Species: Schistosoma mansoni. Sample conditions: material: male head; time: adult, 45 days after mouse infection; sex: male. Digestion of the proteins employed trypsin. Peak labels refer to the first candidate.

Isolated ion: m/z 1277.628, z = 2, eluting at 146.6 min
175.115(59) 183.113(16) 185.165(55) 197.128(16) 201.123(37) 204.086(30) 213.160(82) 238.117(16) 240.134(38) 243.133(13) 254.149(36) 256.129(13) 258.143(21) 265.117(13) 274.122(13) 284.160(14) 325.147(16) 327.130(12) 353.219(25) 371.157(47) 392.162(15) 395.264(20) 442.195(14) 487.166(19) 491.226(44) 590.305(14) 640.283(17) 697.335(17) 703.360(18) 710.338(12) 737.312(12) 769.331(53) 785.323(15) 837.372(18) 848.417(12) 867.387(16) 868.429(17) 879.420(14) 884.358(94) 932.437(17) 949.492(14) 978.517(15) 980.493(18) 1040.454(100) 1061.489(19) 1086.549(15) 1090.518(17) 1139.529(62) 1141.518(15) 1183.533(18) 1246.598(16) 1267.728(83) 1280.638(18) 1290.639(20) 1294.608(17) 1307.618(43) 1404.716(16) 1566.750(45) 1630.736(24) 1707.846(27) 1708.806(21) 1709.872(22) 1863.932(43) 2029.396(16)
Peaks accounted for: a2 = 185.165, b2 = 213.160, internal-SAP-H2O = 238.117, internal-SAP = 256.129, y2-H2O = 258.143, internal-PSAD = 371.157, internal-PM[+15.9949]F = 392.162, b4-H2O = 395.264, internal-PSADA = 442.195, y5 = 640.283, y6 = 769.331, y7 = 884.358, y9 = 1040.454, y10 = 1139.529
Candidates:
1. VIISAPSADAPM[+15.9949]FVVGVN[+0.9840]ENSYEK: 0.90
Modified residues: oxidation on M12 and deamidation on N18; Molecular formula: C113H176N26O39S; Monoisotopic mass: 2553.2309 Da; Bond coverage: 6 of 23; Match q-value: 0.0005; Observed mass: 2553.241 Da; Order taken from the database: V1-I2, I3-V14, G16-V17, N20-K24